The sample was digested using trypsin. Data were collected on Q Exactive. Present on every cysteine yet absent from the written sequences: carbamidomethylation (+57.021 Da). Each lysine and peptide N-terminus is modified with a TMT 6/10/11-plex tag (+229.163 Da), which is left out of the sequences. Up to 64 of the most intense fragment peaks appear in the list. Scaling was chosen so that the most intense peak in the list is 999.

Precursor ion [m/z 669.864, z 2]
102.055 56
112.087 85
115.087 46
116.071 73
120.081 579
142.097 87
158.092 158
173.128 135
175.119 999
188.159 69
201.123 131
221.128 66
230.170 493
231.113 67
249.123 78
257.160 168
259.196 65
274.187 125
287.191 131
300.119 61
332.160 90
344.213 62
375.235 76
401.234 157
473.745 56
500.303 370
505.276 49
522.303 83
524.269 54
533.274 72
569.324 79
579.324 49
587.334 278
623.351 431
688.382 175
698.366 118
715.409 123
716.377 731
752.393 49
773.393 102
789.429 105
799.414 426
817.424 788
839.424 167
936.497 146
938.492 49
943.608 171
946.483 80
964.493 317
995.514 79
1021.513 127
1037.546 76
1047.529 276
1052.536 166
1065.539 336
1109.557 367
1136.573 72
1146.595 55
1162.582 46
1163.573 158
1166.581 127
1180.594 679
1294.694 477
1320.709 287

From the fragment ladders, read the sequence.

Neutral mass 1337.713 Da (precursor m/z 669.864, 2+).

Here is the y series, read from the C-terminus and starting from water plus a proton (19.018):
y1 175.119: +156.101 = R
y2 274.187: +99.068 = V
y3 375.235: +101.048 = T
y4 522.303: +147.068 = F
y5 623.351: +101.048 = T
y6 752.393: +129.042 = E
y7 839.424: +87.031 = S
y8 938.492: +99.068 = V
y9 995.514: +57.022 = G
y10 1052.536: +57.022 = G
Mass difference, last y ion to MH+: 286.18 = G with the terminal +229.16

The b ions, taken from the N-terminus, build up from a proton (1.007):
b1 287.191: +286.184 = G with the terminal +229.16
b2 344.213: +57.022 = G
b3 401.234: +57.021 = G
b4 500.303: +99.069 = V
b5 587.334: +87.031 = S
b6 716.377: +129.043 = E
b7 817.424: +101.047 = T
b8 964.493: +147.069 = F
b9 1065.539: +101.046 = T
Last b ion to whole peptide (MH+, less water): 255.17 = a mass that would fit R + V

With a calculated mass of 1337.714 Da, GGGVSETFTVR is the matched peptide.

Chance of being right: 0.99
Peak annotations:
m/z 102.055: immonium E
m/z 112.087: immonium R-NH3
m/z 120.081: immonium F
m/z 158.092: y1-NH3
m/z 173.128: internal TV-CO
m/z 175.119: y1
m/z 201.123: internal TV
m/z 221.128: internal TF-CO
m/z 230.170: intact tag
m/z 231.113: internal TF-H2O
m/z 249.123: internal TF
m/z 257.160: y2-NH3
m/z 259.196: a1
m/z 274.187: y2
m/z 287.191: b1
m/z 344.213: b2
m/z 375.235: y3
m/z 401.234: b3
m/z 500.303: b4
m/z 505.276: y4-NH3
m/z 522.303: y4
m/z 569.324: b5-H2O
m/z 587.334: b5
m/z 623.351: y5
m/z 688.382: a6
m/z 698.366: b6-H2O
m/z 716.377: b6
m/z 752.393: y6
m/z 789.429: a7
m/z 799.414: b7-H2O
m/z 817.424: b7
m/z 839.424: y7
m/z 936.497: a8
m/z 938.492: y8
m/z 946.483: b8-H2O
m/z 964.493: b8
m/z 995.514: y9
m/z 1037.546: a9
m/z 1047.529: b9-H2O
m/z 1052.536: y10
m/z 1065.539: b9
m/z 1146.595: b10-H2O